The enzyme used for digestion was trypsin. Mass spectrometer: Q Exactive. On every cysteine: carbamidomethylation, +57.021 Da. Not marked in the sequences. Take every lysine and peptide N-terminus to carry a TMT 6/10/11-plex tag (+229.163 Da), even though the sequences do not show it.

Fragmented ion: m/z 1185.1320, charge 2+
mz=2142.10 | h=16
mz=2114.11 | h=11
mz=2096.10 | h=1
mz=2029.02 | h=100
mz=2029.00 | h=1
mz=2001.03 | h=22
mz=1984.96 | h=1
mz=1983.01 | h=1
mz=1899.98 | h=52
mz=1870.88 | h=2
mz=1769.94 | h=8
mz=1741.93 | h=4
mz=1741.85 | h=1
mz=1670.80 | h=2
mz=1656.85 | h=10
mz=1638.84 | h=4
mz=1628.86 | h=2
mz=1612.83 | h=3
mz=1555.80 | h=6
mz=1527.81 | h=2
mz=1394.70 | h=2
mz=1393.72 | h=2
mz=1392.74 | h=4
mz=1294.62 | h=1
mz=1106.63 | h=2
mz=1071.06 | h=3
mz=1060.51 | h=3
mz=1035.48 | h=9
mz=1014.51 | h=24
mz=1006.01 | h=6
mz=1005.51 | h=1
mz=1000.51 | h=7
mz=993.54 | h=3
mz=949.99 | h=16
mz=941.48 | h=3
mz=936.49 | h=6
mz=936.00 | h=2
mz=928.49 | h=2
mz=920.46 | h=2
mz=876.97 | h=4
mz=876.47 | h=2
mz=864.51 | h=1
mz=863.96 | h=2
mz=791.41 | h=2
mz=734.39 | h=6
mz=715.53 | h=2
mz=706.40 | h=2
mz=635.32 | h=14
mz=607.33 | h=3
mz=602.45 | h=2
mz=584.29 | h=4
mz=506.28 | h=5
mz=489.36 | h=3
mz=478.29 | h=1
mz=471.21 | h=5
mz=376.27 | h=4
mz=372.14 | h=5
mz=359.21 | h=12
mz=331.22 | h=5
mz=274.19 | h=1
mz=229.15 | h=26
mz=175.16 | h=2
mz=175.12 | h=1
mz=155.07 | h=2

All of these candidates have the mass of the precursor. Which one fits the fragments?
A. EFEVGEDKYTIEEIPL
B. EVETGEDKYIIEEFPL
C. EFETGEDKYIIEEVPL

A - EFEVGEDKYTIEEIPL. Match counts for b and y ions: 15 for A, 4 for B and 7 for C.

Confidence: 0.99
Marked peaks:
229.15,y2
1014.51,b13++
949.99,b12++
635.32,b3
359.21,b1
1656.85,b10
1035.48,b7
1769.94,b11
1555.80,b9
734.39,b4
506.28,b2
331.22,a1
1638.84,b10-H2O
1392.74,b8
1741.93,a11
1071.06,b14++
941.48,b12-NH3++
607.33,a3
1527.81,a9
920.46,b6
1628.86,a10
791.41,b5
706.40,a4
876.47,b11-H2O++
478.29,a2
1005.51,b13-H2O++